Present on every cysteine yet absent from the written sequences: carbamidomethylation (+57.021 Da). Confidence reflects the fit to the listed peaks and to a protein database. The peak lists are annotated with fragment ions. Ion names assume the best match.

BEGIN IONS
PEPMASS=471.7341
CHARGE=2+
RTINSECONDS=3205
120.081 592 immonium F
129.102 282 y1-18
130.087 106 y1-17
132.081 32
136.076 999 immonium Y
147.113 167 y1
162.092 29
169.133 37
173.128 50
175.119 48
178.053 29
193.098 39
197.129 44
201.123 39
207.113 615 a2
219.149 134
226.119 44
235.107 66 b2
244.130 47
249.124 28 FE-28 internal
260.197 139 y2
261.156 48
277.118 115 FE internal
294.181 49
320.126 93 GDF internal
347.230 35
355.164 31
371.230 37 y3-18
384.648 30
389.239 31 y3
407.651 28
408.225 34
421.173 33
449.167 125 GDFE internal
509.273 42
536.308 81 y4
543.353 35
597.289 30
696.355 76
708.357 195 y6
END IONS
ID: AYGDFEIK - 99%
PTMs: none
Elemental formula: C44H63N9O14
Calculated monoisotopic mass: 941.4494 Da
Share of listed intensity explained: 78%
Cleavages seen: 5 of 7
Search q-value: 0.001
Observed mass: 941.454 Da

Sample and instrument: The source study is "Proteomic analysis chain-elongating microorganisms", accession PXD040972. Digestion of the proteins employed trypsin. The mass spectrometer used was Q Exactive, with HCD as the fragmentation method.